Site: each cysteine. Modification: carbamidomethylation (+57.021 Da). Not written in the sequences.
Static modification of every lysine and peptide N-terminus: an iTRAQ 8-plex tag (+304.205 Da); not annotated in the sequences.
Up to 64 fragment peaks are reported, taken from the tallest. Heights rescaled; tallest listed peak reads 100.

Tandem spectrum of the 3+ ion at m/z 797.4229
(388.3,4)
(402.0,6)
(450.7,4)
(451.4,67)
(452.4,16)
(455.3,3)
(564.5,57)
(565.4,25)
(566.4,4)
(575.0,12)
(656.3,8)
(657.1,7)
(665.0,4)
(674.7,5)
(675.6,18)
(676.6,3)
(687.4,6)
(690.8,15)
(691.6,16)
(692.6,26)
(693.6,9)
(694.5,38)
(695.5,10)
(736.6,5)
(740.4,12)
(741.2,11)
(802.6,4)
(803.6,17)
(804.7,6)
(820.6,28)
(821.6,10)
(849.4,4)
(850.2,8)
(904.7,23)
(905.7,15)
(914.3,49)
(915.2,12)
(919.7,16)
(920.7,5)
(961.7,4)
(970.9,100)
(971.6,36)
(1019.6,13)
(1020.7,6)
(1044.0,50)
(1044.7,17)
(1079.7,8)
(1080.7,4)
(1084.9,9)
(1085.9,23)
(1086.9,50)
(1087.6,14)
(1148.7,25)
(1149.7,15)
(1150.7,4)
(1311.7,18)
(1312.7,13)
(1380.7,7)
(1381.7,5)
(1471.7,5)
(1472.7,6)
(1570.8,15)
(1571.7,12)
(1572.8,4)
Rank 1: M(+15.99)IEPIDEYCVQQLK
Probability: 0.99
Other possibilities: none
Molecular formula: C91[13C]14H172N24[15N]2O32S2; Mass error: -0.6 ppm; Bond coverage: 9 of 13; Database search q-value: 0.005; Cleavage: one end was not made by the enzyme; Order taken from the database: M1-E3, P4-D6
Peak assignments:
y1	451.4
y2	564.5
b7++	575.0
b8++	656.3
y3-NH3	675.6
y3-NH3 M+1	676.6
y3	692.6
y3 M+1	693.6
b3	694.5
b3 M+1	695.5
b9++	736.6
y4-H2O	802.6
y4-NH3	803.6
y4-NH3 M+1	804.7
y4	820.6
y4 M+1	821.6
b11++	850.2
b5 or y12-H2O++	904.7
b12++	914.3
y5	919.7
y5 M+1	920.7
b13++	970.9
b6	1019.6
b6 M+1	1020.7
y6	1079.7
y6 M+1	1080.7
b7	1148.7
b7 M+1	1149.7
b8	1311.7
b8 M+1	1312.7
b9	1471.7
b9 M+1	1472.7
b10	1570.8
b10 M+1	1571.7

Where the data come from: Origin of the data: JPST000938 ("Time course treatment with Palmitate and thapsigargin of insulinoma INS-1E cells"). Source organism: Rattus rattus. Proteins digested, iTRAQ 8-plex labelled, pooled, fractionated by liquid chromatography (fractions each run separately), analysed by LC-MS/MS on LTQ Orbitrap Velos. Conditions of this sample: material: INS-1E insulinoma cells; strain: INS-1E. Enzyme used for proteolysis: trypsin. MS/MS on LTQ Orbitrap Velos, fragmentation by CID. Low-resolution MS/MS; allow 0.5 m/z on fragment masses.